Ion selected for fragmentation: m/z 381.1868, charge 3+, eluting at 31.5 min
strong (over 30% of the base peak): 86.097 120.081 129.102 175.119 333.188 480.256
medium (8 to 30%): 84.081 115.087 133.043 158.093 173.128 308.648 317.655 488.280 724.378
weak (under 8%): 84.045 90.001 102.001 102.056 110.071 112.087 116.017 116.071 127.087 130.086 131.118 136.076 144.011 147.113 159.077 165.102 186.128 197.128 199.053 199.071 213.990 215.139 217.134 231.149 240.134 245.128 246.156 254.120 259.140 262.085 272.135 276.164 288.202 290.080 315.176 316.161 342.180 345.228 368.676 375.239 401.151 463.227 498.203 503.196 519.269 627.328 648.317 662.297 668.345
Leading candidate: C[+57.0215]EKPFFGTR, probability 0.99
PTMs: carbamidomethylation on C1; Chemical formula: C51H76N14O14S; Monoisotopic mass: 1140.5386 Da; Precursor mass error: -0.0 ppm; Bonds covered: 7 of 8; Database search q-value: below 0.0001
Peak annotations: 175.119 y1, 276.164 y2, 333.188 y3, 480.256 y4, 627.328 y5, 724.378 y6, 290.080 b2, 662.297 b5, 158.093 y1-NH3, 259.140 y2-NH3, 315.176 y3-H2O, 316.161 y3-NH3, 463.227 y4-NH3, 401.151 b3-NH3, 498.203 b4-NH3, 133.043 a1, 262.085 a2, 159.077 int GT, 217.134 int PF-CO, 245.128 int PF, 84.045 imm. E-H2O, 84.081 imm. K-NH3, 102.056 imm. E, 112.087 imm. R-NH3, 120.081 imm. F

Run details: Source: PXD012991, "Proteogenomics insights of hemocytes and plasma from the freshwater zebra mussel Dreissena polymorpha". Sample source (organism): Dreissena polymorpha. Proteins were digested with trypsin. The instrument used was Q Exactive.